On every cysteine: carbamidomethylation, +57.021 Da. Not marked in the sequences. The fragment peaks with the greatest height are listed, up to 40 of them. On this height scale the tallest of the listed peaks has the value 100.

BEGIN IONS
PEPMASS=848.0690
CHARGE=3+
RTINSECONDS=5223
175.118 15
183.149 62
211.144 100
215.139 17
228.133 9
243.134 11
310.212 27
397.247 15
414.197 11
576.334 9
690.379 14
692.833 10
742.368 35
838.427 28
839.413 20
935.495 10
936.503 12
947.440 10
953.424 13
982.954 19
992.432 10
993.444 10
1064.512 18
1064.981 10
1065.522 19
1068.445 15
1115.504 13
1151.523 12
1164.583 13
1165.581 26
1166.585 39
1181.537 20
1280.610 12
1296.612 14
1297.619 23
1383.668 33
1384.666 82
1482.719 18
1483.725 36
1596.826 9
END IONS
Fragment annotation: y1 +R 175.118; y8 992.432; y14(2+) 839.413; y16(2+) +SE 947.440; y17(2+) +A 982.954; y18(2+) +Y 1064.512; b2 +EL 243.134; a2 215.139; y8 13C 993.444
ID: ELATYASECAINKVNCSEVLDR (confidence 90%)
PTMs: only the fixed ones
Formula: C105H172N30O39S2
Cleavages seen: 7 of 21
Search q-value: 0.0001
From protein: Acyl-CoA dehydrogenase (BATR1942_02810, A0ABM5LUK9)
Species: Bacillus atrophaeus
Order not fixed by the main ion series: E1-L2, A3-T4, S7-E8, C9-V14, N15-D21

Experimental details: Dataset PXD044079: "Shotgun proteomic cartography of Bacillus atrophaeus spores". The sample material stems from Bacillus atrophaeus ATCC 9372. Sample conditions: strain: ATCC 9372; material: spores; extract: SDS-PAGE single band, trypsin digest. Digestion protease: trypsin. Note that the instrument was Q Exactive HF.